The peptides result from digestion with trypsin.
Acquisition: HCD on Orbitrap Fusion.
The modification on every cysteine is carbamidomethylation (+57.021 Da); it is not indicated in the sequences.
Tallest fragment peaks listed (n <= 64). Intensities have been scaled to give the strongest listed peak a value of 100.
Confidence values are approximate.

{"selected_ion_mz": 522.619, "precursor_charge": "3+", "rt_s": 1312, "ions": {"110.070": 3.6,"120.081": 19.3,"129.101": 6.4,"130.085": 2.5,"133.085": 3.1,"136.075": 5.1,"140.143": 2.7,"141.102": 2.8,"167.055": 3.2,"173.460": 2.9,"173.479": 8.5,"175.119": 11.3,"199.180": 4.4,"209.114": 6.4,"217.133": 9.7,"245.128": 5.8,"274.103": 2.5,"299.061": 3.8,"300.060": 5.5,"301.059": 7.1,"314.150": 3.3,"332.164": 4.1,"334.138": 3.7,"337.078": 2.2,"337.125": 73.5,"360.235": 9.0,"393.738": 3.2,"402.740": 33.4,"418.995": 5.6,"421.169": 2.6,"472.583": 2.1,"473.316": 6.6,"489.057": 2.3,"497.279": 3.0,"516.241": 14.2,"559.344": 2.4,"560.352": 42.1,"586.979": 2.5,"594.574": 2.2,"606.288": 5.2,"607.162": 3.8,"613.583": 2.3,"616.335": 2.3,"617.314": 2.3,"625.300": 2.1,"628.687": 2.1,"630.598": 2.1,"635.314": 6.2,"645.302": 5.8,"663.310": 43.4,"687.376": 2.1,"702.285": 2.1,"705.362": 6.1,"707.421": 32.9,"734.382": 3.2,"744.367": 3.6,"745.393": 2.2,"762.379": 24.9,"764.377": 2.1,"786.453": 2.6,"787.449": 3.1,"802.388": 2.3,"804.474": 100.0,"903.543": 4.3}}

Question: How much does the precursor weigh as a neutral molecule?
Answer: From (m/z − 1.00728) × 3 we get 1564.835 Da.

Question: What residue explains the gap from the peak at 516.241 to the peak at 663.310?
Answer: The residue mass of phenylalanine (F) is 147.068, which matches the gap of 147.069.

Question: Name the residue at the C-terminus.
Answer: R = arginine.

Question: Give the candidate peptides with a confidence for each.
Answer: K(+114.04)SDAFVPFSIGKR (99%)

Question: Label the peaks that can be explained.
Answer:
| m/z | ion |
|---|---|
| 120.08 | imm. F |
| 175.12 | y1 |
| 217.13 | int. PF-CO |
| 245.13 | int. PF |
| 274.10 | int. SDA |
| 314.15 | int. PFS-H2O |
| 332.16 | int. PFS |
| 334.14 | int. DAF |
| 360.24 | y3 |
| 393.74 | y7-H2O++ |
| 402.74 | y7++ |
| 421.17 | int. SDAF |
| 473.32 | y4 |
| 516.24 | b4 |
| 560.35 | y5 |
| 635.31 | a5 |
| 645.30 | b5-H2O |
| 663.31 | b5 |
| 707.42 | y6 |
| 734.38 | a6 |
| 744.37 | b6-H2O |
| 762.38 | b6 |
| 787.45 | y7-NH3 |
| 804.47 | y7 |
| 903.54 | y8 |

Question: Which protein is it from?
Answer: Cytochrome P450 2A4 (Cyp2a4, P15392), residues 425 to 437.

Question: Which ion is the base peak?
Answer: The peak at m/z 804.474 is assigned to y7, which represents the last 7 residues (PFSIGKR), charge 1+.